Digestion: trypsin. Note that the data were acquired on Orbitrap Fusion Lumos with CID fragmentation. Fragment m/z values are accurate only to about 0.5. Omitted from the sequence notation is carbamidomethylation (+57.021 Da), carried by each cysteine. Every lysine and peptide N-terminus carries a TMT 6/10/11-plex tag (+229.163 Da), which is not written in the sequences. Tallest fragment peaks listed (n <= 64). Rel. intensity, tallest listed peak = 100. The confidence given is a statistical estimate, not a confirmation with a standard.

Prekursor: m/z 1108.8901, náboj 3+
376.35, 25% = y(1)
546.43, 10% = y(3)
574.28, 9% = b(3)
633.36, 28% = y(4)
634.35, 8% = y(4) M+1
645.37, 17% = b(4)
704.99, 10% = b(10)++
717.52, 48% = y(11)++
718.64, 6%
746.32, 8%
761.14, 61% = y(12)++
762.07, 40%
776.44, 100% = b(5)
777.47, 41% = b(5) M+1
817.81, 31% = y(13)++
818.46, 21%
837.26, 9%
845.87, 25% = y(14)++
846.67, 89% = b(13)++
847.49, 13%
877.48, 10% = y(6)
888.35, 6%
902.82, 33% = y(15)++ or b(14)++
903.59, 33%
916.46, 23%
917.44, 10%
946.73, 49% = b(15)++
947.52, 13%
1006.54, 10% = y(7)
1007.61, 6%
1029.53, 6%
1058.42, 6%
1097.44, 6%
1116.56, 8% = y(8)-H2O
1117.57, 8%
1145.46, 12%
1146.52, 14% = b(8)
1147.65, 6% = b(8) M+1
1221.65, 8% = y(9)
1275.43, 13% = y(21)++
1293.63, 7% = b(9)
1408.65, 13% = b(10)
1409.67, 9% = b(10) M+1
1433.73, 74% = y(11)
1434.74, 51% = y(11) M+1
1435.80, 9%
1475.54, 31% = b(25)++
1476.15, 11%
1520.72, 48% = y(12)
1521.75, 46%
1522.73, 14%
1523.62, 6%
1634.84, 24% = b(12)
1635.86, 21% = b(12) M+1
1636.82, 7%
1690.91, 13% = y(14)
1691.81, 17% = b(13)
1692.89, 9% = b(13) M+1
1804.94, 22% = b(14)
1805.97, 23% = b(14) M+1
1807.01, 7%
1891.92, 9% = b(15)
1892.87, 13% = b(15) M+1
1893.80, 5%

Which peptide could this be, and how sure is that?
MNVAMPSWFDIIGLSPDSQEDESGIK - high, 99%

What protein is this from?
Acyl-protein thioesterase 1 (LYPLA1, O75608), residues 65 to 90.